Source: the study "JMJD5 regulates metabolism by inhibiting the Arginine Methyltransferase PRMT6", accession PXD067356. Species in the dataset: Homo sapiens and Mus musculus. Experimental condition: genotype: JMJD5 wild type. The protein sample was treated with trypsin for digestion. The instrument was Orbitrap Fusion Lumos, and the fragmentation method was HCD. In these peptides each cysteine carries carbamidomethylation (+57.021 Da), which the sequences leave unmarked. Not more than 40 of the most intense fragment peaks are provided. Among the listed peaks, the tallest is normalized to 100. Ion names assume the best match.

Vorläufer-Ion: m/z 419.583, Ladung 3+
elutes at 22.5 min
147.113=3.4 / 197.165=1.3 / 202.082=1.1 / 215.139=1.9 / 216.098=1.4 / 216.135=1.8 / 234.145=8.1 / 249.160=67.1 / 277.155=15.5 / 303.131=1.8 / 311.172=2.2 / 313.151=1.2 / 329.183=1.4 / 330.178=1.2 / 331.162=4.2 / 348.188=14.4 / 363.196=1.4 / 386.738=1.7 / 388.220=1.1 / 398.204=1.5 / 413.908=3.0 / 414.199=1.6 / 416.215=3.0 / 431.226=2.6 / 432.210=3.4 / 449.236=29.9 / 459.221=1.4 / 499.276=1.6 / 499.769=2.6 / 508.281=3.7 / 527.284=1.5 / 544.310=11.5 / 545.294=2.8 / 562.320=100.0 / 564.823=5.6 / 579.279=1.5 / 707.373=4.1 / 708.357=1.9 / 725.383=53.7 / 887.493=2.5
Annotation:
- 147.113: y1
- 386.738: y6²⁺
- 887.493: y7
- 508.281: y8²⁺
- 564.823: y9²⁺
- 499.276: y8-H2O²⁺
- 499.769: y8-NH3²⁺
- 413.908: prec-NH3³⁺
Candidates, best first:
1. KIQDLERQVK	90%
PTMs: none | Calculated mass: 1255.7248 Da | Share of listed intensity explained: 6% | Backbone bonds with an ion: 5 of 9 | Source protein: Centrosomal protein of 162 kDa (CEP162, Q5TB80) | Residues: 920-929 | Protein's organism: Homo sapiens | Measured neutral mass: 1255.727 Da | Order not shown by the fragments: L5-V9